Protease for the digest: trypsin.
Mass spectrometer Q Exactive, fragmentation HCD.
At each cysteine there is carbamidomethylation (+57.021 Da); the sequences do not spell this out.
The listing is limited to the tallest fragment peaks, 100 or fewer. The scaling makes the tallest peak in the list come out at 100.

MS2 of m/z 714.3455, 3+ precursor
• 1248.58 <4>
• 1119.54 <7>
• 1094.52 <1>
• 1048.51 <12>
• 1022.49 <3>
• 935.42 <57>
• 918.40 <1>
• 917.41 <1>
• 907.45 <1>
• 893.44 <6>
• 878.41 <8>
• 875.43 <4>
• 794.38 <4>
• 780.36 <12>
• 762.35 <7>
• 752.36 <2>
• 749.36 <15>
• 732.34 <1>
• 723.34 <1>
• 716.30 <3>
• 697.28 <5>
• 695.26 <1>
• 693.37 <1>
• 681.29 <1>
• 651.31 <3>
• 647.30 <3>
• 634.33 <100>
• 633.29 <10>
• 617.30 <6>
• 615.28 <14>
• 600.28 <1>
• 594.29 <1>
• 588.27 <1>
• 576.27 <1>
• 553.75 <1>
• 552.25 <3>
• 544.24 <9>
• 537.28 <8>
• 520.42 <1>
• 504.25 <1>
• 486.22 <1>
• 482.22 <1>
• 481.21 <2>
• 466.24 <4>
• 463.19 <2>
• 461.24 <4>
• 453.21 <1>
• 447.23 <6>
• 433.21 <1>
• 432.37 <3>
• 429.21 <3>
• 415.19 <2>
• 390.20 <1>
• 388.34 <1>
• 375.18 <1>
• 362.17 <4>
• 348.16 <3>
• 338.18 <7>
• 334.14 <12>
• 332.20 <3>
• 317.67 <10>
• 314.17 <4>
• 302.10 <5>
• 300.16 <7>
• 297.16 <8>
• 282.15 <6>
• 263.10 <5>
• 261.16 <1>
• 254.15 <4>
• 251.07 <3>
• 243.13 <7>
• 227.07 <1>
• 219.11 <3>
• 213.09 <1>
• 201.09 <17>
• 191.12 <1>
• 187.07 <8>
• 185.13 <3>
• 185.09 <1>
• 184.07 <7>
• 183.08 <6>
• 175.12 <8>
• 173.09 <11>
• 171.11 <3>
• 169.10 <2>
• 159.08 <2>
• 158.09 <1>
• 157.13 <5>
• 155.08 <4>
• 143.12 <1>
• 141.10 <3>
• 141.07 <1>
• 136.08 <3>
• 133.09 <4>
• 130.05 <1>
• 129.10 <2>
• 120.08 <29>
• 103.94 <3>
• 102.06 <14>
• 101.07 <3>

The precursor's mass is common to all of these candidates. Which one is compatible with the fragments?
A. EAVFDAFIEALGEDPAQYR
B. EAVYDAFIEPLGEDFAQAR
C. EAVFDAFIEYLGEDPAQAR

The answer is A, EAVFDAFIEALGEDPAQYR. Matched b and y ions per candidate: 20 for A, 3 for B and 10 for C.

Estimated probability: 99%
Ion assignments:
175.12	y1
338.18	y2
466.24	y3
537.28	y4
634.33	y5
317.67	y5²⁺
749.36	y6
375.18	y6²⁺
878.41	y7
935.42	y8
1048.51	y9
1119.54	y10
1248.58	y11
201.09	b2
300.16	b3
447.23	b4
633.29	b6
780.36	b7
893.44	b8
1022.49	b9
158.09	y1-NH3
617.30	y5-NH3
732.34	y6-NH3
917.41	y8-H2O
918.40	y8-NH3
183.08	b2-H2O
282.15	b3-H2O
429.21	b4-H2O
544.24	b5-H2O
615.28	b6-H2O
762.35	b7-H2O
875.43	b8-H2O
102.06	a1
173.09	a2
752.36	a7
141.10	int(PA-CO)
143.12	int(AV-CO)
157.13	int(AL-CO)
159.08	int(DA-CO)
169.10	int(PA)
171.11	int(AV)
185.09	int(DP-CO)
185.13	int(AL)
187.07	int(DA)
191.12	int(AF-CO)
213.09	int(DP)
219.11	int(AF)
243.13	int(IE)
261.16	int(FI)
263.10	int(FD)
297.16	int(PAQ)
302.10	int(GED)
314.17	int(IEA)
332.20	int(AFI)
334.14	int(FDA)
362.17	int(VFD)
390.20	int(FIE)
415.19	int(LGED)
433.21	int(AVFD)
461.24	int(AFIE)
481.21	int(FDAF)
101.07	imm(Q)
120.08	imm(F)
136.08	imm(Y)